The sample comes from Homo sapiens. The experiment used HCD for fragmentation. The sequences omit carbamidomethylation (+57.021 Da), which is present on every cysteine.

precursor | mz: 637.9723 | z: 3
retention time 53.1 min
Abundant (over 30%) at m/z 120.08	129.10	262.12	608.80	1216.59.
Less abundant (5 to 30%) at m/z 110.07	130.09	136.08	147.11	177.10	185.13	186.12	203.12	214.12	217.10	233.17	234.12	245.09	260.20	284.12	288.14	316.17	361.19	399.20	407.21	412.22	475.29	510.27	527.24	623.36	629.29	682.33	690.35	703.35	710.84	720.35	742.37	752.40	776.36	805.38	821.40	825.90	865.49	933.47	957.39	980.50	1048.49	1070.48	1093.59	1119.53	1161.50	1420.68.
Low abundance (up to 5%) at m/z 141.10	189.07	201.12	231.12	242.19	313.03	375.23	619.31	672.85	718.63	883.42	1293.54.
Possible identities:
1. FNVMGFPADKDWEDIK (very high)
Modified residues: none | Chemical formula: C88H126N20O26S | Calculated monoisotopic mass: 1910.8873 Da | Precursor error: +4.1 ppm | Explained intensity: 69% | From protein: Cyclin-dependent kinase 8 (CDK8, P49336) | Location: 256-271 | Protein's organism: Homo sapiens | Precursor neutral mass: 1910.895 Da | Order not fixed by the main ion series: F1-N2, W12-E13
Annotation: immonium F = 120.08 | y1-H2O = 129.10 | y1-NH3 = 130.09 | y1 = 147.11 | internal-NV-CO = 186.12 | internal-MG = 189.07 | internal-NV = 214.12 | a2 = 234.12 | y2-H2O = 242.19 | b2-NH3 = 245.09 | y2 = 260.20 | b2 = 262.12 | internal-PAD = 284.12 | internal-VMG = 288.14 | internal-FPA = 316.17 | b3 = 361.19 | y3 = 375.23 | internal-PADK = 412.22 | internal-PADKD = 527.24 | y10^2+ = 608.80 | y11^2+ = 682.33 | y5 = 690.35 | y12^2+ = 710.84 | y13^2+ = 776.36 | y6 = 805.38 | y14^2+ = 825.90 | y7 = 933.47 | y8 = 1048.49 | y9 = 1119.53 | y10 = 1216.59 | y12 = 1420.68